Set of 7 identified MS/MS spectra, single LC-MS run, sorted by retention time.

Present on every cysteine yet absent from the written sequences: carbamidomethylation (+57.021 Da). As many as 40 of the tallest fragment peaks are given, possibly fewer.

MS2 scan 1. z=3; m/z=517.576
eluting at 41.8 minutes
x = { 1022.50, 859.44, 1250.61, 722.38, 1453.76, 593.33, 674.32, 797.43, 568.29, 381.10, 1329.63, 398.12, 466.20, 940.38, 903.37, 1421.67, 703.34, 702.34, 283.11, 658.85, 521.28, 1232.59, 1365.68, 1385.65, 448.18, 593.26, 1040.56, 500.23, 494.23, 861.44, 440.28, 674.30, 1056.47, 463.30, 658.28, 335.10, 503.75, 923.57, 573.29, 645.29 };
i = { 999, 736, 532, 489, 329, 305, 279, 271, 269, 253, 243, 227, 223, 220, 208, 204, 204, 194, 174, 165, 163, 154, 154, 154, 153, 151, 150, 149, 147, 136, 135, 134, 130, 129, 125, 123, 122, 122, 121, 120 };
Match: EGNDLYHEMITTK (very strong)
Modifications: none
Chemical formula: C66H103N17O24S
Peak labels:
m/z 593.33: y5
m/z 722.38: y6
m/z 859.44: y7
m/z 1022.50: y8
m/z 568.29: y9++
m/z 1250.61: y10
m/z 1421.67: y12
m/z 1232.59: y10-H2O
m/z 674.32: y11-NH3++
m/z 702.34: y12-H2O++
m/z 283.11: b3-H2O
m/z 940.38: b8-H2O

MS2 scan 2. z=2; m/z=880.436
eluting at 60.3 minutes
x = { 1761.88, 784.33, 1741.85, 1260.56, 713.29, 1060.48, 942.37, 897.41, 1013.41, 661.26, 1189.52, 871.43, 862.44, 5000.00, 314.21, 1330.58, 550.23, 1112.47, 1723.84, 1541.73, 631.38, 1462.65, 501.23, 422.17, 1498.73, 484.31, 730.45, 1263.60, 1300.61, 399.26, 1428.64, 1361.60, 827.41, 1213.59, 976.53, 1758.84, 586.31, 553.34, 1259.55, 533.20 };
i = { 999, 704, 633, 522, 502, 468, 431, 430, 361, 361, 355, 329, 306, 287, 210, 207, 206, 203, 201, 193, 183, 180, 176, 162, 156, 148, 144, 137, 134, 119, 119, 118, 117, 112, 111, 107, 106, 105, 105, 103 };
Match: IALTTAEYLAYQCDK (very strong)
Modifications: only the fixed ones
Chemical formula: C78H122N18O26S
Peak labels:
m/z 422.17: y3
m/z 550.23: y4
m/z 713.29: y5
m/z 784.33: y6
m/z 897.41: y7
m/z 1060.48: y8
m/z 1189.52: y9
m/z 1260.56: y10
m/z 1361.60: y11
m/z 1462.65: y12
m/z 399.26: b4
m/z 976.53: b9
m/z 1498.73: b13
m/z 533.20: y4-NH3
m/z 553.34: b6-H2O
m/z 871.43: precursor-H2O++

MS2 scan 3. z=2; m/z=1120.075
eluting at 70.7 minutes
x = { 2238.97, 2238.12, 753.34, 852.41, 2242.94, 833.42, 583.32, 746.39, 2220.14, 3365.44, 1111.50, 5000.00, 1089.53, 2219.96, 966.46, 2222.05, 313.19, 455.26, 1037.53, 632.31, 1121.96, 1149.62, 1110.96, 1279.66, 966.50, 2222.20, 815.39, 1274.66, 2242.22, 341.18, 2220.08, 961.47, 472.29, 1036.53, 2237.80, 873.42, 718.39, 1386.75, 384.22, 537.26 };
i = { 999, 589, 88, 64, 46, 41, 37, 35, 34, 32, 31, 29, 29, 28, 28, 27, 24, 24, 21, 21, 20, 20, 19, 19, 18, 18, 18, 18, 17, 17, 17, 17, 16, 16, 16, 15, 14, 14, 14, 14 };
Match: AQIAAQYSGAQLTVANDDKFK (strong)
Modifications: none
Chemical formula: C98H155N27O33
Peak labels:
m/z 1037.53: y9
m/z 313.19: b3
m/z 384.22: b4
m/z 455.26: b5
m/z 583.32: b6
m/z 746.39: b7
m/z 833.42: b8
m/z 961.47: b10
m/z 1089.53: b11
m/z 873.42: b9-NH3

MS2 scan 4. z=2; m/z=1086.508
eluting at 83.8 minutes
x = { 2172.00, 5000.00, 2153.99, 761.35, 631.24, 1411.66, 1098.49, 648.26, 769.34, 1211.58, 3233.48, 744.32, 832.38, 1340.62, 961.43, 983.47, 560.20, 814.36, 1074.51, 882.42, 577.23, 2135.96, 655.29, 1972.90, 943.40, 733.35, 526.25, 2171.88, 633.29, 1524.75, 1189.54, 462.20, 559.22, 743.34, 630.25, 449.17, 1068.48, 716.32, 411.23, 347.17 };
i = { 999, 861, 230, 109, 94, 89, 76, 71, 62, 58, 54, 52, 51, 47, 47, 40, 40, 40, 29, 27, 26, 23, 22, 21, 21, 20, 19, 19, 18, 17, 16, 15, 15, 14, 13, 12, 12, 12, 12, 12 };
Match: QAFDDAIAELDTLNEDTYK (strong)
Modifications: none
Chemical formula: C94H142N22O37
Peak labels:
m/z 411.23: y3
m/z 526.25: y4
m/z 655.29: y5
m/z 769.34: y6
m/z 882.42: y7
m/z 983.47: y8
m/z 1098.49: y9
m/z 1211.58: y10
m/z 1340.62: y11
m/z 1411.66: y12
m/z 1524.75: y13
m/z 1972.90: y17
m/z 347.17: b3
m/z 462.20: b4
m/z 577.23: b5
m/z 648.26: b6
m/z 761.35: b7
m/z 832.38: b8
m/z 961.43: b9
m/z 1074.51: b10
m/z 1189.54: b11
m/z 559.22: b5-H2O
m/z 560.20: b5-NH3
m/z 630.25: b6-H2O
m/z 631.24: b6-NH3
m/z 743.34: b7-H2O
m/z 744.32: b7-NH3
m/z 733.35: a7
m/z 2172.00: precursor
m/z 449.17: internal AFDD

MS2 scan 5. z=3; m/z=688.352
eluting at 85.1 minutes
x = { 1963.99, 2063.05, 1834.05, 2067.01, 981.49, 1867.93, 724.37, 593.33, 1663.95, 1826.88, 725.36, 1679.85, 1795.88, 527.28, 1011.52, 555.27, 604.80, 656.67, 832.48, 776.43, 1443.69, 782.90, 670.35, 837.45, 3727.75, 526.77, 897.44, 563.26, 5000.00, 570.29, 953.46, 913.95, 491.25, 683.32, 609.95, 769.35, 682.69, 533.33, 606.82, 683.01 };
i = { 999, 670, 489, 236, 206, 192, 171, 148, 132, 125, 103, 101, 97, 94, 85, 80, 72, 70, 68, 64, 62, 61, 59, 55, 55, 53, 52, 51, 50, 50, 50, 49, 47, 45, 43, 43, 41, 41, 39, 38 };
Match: VPADEREALASSLMGLFEK (strong)
Modifications: none
Chemical formula: C90H147N23O30S
Peak labels:
m/z 593.33: y5
m/z 724.37: y6
m/z 837.45: y7
m/z 1011.52: y9
m/z 1795.88: y16
m/z 1963.99: y18
m/z 981.49: b9
m/z 491.25: b9++
m/z 526.77: b10++
m/z 570.29: b11++
m/z 670.35: b13++
m/z 604.80: b12-H2O++
m/z 682.69: precursor-NH3+++
m/z 2063.05: precursor

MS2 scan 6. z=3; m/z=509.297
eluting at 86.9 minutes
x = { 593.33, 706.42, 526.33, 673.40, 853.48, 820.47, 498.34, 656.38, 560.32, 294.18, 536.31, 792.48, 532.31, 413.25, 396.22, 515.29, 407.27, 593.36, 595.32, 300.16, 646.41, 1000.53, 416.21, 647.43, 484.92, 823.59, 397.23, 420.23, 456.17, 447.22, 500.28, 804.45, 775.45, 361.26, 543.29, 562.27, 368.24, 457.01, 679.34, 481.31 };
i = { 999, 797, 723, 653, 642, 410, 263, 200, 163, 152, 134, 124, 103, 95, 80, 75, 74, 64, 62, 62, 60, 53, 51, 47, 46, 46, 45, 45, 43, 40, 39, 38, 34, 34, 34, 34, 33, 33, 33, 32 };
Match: KLGNIFFIGELFK (very strong)
Modifications: none
Chemical formula: C76H116N16O17
Peak labels:
m/z 294.18: y2
m/z 407.27: y3
m/z 536.31: y4
m/z 593.33: y5
m/z 706.42: y6
m/z 853.48: y7
m/z 413.25: b4
m/z 526.33: b5
m/z 673.40: b6
m/z 820.47: b7
m/z 560.32: b10++
m/z 396.22: b4-NH3
m/z 656.38: b6-NH3
m/z 498.34: a5
m/z 792.48: a7
m/z 300.16: internal IGE

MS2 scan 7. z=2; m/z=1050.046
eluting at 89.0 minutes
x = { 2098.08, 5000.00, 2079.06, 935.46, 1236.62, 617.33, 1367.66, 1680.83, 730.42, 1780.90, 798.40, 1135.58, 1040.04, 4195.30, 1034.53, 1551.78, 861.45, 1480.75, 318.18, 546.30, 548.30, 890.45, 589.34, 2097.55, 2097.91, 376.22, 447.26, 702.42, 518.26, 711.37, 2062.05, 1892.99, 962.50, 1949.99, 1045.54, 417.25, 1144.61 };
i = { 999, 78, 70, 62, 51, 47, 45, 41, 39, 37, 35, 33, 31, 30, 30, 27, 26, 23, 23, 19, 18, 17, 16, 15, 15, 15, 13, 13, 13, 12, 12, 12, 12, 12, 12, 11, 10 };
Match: YGIVEGLMTTVHSYTATQK (strong)
Modifications: none
Chemical formula: C93H147N23O30S
Peak labels:
m/z 376.22: y3
m/z 447.26: y4
m/z 548.30: y5
m/z 711.37: y6
m/z 798.40: y7
m/z 935.46: y8
m/z 1034.53: y9
m/z 1135.58: y10
m/z 1236.62: y11
m/z 1367.66: y12
m/z 1480.75: y13

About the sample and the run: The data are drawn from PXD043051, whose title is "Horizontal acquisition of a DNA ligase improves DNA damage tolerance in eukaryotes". The specimen is from Adineta vaga. Digestion was done with trypsin. The mass spectrometer used for acquisition was timsTOF Pro.